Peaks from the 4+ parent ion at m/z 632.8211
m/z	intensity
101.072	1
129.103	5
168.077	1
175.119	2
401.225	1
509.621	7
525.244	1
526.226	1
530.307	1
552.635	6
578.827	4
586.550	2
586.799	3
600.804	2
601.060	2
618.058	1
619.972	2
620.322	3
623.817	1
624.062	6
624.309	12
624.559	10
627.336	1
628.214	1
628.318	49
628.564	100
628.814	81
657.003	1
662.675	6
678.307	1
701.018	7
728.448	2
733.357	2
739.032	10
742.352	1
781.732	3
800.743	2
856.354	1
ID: QGKNDQSDEVRDLLERDNQLR
Confidence in the match: 0.99
Monoisotopic mass: 2527.2375 Da | Error: +7.0 ppm | Bonds covered: 11 of 20 | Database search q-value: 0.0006 | Organism: Nitratidesulfovibrio vulgaris | Order not fixed by the main ion series: Q6-D8, V10-D12, L13-E15, R16-D17, N18-L20
Fragment ions:
628.564 parent-NH3++++
628.814 parent-NH3++++ 13C
628.318 parent-H2O++++
739.032 y18+++
701.018 y17+++
509.621 y12+++
662.675 y16+++
552.635 y13+++
578.827 y9++
781.732 y19+++
586.799 y19++++ 13C
586.550 y19++++
800.743 y20+++
600.804 y20++++
175.119 y1
601.060 y20++++ 13C
526.226 b5-NH3
525.244 b5-H2O
168.077 b2-H2O
401.225 y6++
856.354 b8-NH3
530.307 y4
627.336 y10-H2O++
101.072 a1

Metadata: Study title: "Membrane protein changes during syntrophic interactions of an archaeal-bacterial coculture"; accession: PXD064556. The study's record names Nitratidesulfovibrio vulgaris str. Hildenborough and Methanococcus maripaludis S2. Sample conditions: material: whole cells; medium: CCMA medium, anaerobic, 37 °C; time: stationary phase. Enzyme: trypsin. Measured on Orbitrap Exploris 480 (HCD).